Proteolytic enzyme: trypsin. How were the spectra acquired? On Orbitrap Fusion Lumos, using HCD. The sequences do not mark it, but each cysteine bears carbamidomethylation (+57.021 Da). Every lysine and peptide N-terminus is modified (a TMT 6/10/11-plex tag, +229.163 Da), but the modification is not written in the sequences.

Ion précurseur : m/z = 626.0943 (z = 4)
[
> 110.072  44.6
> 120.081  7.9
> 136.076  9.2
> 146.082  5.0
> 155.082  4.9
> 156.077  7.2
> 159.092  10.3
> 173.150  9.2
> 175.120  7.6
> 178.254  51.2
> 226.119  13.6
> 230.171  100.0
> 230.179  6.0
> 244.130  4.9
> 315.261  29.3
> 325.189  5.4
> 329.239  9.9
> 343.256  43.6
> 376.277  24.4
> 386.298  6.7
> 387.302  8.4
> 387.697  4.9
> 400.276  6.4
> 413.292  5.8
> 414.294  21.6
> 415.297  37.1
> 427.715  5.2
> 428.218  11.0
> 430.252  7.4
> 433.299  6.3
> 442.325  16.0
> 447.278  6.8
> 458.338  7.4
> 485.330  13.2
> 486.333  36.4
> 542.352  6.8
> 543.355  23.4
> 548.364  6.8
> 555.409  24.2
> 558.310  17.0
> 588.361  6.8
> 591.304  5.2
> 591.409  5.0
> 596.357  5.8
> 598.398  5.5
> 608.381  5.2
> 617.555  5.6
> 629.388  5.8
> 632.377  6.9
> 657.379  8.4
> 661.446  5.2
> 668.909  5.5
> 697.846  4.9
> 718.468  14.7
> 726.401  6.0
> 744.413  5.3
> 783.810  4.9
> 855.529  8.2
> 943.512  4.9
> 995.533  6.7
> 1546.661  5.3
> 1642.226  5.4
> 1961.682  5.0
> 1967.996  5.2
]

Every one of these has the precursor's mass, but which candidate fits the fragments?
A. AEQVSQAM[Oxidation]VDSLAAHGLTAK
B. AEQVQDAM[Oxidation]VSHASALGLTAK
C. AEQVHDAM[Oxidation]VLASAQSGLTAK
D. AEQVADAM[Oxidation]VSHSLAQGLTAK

A fits best. Matching b and y ions: 10 for A, 7 for B, 7 for C and 7 for D.

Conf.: near certain, 99%
Assigned peaks: 376.277: y1, 548.364: y3, 661.446: y4, 718.468: y5, 855.529: y6, 430.252: b2, 558.310: b3, 657.379: b4, 744.413: b5, 943.512: b7, 726.401: b5-H2O, 629.388: a4, 110.072: Imm-H, 230.171: cleaved tag